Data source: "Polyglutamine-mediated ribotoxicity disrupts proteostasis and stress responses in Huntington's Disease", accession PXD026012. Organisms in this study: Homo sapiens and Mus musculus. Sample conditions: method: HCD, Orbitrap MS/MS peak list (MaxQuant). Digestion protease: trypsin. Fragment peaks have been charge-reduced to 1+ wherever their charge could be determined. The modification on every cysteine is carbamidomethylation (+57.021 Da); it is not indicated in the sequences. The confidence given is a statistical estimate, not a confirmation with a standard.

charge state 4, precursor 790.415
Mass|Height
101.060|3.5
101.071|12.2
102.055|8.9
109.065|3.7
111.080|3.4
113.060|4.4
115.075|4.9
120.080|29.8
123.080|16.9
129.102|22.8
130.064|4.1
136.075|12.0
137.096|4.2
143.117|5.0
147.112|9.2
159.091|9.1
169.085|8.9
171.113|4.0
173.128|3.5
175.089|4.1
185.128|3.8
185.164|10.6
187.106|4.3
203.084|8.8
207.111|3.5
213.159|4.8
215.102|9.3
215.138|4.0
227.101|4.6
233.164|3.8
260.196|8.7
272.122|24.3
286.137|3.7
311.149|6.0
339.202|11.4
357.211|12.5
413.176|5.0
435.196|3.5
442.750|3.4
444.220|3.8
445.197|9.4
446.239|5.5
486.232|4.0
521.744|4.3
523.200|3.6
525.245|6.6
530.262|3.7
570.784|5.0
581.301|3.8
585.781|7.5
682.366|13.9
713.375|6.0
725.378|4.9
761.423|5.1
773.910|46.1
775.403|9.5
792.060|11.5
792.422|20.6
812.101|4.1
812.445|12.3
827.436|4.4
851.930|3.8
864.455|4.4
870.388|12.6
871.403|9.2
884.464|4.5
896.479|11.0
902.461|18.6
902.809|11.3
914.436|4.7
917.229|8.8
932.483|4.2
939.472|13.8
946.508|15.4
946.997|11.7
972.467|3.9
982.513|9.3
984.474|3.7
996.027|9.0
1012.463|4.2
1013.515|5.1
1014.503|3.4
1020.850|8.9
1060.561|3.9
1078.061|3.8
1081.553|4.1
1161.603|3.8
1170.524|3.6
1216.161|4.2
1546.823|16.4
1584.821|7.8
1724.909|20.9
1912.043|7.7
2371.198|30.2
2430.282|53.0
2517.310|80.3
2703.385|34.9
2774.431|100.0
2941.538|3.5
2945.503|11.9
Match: VDGIAWSPETKLDSLPPVIKFCTSAADLK (confidence 90%)
Mods: only the fixed ones
Elemental formula: C143H228N34O44S
Calculated mass: 3157.6369 Da
Bonds covered: 12 of 28
From protein: Nucleoporin Nup37 (Nup37, Q9CWU9)
Position in protein: 75-103
Residues the ladder does not order: V1-D2, P8-L15, P17-I19, F21-D27
Peaks accounted for: 102.055 is imm(E) | 120.080 is imm(F) | 129.102 is y1-H2O | 143.117 is int GI-CO | 147.112 is y1 | 159.091 is imm(W) | 171.113 is int GI | 185.128 is int IA | 185.164 is int VI-CO | 187.106 is a2 | 213.159 is int VI | 215.102 is b2 | 227.101 is int PE | 260.196 is y2 | 272.122 is b3 | 286.137 is int DGI | 357.211 is y3-H2O | 570.784 is y10++ | 725.378 is y13++ | 773.910 is y14++ | 1012.463 is y9 | 1546.823 is y14 | 2430.282 is y22 | 2517.310 is y23 | 2703.385 is y24 | 2774.431 is y25